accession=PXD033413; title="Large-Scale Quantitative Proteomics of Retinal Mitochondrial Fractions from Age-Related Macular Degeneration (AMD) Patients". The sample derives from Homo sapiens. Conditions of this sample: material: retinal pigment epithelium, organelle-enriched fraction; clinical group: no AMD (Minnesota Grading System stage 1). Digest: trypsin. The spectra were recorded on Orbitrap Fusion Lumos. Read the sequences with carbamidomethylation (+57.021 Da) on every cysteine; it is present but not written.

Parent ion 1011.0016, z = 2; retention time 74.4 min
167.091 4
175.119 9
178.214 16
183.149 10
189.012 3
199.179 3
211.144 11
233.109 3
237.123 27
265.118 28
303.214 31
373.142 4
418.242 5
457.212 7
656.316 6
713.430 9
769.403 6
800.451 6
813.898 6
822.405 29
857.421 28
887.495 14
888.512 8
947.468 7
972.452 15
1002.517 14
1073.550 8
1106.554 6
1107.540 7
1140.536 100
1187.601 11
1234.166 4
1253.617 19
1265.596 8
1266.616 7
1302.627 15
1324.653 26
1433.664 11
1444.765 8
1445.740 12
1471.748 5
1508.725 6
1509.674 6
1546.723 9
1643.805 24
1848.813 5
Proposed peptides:
* TYIPLMDNADSSPVVDKR	99%
Precursor mass error: -2.4 ppm; Matched intensity: 45%; Backbone bonds with an ion: 12 of 17; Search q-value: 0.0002; From protein: Kinectin (KTN1, Q86UP2); Protein positions: 232-249; Measured neutral mass: 2019.989 Da; Cleavage: one end was not made by the enzyme
Peak assignments: y1 at 175.119; IP-CO internal at 183.149; IP internal at 211.144; a2 at 237.123; b2 at 265.118; y2 at 303.214; y3 at 418.242; PLMD internal at 457.212; y6 at 713.430; y15-NH3++ at 813.898; y15++ at 822.405; y8 at 887.495; y9 at 1002.517; y10 at 1073.550; y11 at 1187.601; y12 at 1302.627; y13 at 1433.664; y15 at 1643.805